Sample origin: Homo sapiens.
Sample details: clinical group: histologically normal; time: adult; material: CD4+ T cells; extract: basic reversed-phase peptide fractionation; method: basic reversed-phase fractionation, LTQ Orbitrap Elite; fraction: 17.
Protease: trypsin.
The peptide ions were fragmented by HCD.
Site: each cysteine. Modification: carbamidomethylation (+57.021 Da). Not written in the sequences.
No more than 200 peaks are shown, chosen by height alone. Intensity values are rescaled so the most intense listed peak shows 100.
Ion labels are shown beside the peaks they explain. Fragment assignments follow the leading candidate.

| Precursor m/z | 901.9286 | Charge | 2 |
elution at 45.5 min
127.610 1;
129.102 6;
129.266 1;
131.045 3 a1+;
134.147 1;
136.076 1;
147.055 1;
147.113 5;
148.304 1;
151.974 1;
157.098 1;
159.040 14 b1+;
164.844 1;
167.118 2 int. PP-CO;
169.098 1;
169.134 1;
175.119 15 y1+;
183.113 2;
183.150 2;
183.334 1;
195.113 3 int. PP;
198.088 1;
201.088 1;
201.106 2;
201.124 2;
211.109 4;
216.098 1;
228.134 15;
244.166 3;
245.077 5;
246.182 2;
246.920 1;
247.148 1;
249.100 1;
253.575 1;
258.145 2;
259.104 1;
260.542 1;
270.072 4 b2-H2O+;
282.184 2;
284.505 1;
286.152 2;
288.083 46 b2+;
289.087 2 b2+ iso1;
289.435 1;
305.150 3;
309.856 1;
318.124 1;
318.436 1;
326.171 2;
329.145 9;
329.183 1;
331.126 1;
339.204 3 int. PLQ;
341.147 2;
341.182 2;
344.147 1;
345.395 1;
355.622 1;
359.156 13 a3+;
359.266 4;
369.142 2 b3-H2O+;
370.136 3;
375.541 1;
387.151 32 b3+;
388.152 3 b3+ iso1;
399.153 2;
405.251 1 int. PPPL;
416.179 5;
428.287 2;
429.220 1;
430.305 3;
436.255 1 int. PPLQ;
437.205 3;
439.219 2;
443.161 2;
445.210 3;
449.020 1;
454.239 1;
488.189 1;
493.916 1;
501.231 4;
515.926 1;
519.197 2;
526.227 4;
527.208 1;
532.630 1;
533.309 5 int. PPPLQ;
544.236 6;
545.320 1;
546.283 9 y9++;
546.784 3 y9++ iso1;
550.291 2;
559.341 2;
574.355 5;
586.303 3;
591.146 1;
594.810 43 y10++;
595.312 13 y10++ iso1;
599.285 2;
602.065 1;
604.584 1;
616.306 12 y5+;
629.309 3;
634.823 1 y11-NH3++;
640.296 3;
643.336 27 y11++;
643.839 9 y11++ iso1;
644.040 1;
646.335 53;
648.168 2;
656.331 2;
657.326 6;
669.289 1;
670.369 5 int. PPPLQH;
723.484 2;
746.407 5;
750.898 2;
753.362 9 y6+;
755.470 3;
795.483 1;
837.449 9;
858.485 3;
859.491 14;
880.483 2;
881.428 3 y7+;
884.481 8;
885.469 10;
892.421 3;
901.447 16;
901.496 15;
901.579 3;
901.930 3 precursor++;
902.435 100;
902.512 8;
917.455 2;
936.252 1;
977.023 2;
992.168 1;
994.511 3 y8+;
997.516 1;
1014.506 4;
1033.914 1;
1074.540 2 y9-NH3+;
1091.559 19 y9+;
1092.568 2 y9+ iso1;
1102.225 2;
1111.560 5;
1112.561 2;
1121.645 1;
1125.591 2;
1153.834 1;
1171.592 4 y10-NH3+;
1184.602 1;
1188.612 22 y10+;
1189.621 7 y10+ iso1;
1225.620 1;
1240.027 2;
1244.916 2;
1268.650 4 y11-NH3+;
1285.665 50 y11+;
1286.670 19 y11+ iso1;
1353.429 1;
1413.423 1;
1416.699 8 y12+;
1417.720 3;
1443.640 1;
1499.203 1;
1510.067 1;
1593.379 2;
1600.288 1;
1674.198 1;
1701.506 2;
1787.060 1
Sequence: [+43.0058]-DEVMPPPLQHPQTDR
Estimated confidence: 99%
Mods: carbamylation on the N-terminus | Monoisotopic mass: 1801.8417 Da | Explained intensity: 46% | Backbone bonds with an ion: 11 of 14 | Taxon: Homo sapiens